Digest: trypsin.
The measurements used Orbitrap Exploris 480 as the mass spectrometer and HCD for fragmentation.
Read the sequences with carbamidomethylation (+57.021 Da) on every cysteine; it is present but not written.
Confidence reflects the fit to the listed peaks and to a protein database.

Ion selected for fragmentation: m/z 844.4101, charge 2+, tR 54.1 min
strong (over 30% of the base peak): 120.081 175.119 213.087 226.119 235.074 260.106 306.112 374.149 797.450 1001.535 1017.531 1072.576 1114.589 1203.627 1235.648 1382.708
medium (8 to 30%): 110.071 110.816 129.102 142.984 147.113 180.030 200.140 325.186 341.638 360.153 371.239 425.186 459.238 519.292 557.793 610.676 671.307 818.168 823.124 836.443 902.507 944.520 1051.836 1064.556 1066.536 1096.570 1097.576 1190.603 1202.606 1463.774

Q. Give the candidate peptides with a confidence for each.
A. M(ox)SAFYAGFPETVPVR, probability 99%

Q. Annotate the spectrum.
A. {"120.081": "imm. F", "175.119": "y1", "235.074": "b2", "306.112": "b3", "371.239": "y3", "797.450": "y7", "944.520": "y8", "1001.535": "y9", "1072.576": "y10", "1235.648": "y11", "1382.708": "y12"}

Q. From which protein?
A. acetyl-CoA C-acyltransferase (HID58_059303, A0ABQ7ZT20, Brassica napus), residues 173 to 187; the same sequence is also encoded elsewhere (other genes: 3).

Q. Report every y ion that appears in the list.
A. y1, y3, y7, y8, y9, y10, y11 and y12.

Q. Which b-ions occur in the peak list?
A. b2 and b3.

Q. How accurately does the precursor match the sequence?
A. Error -1.1 ppm vs. calculated m/z 844.4111.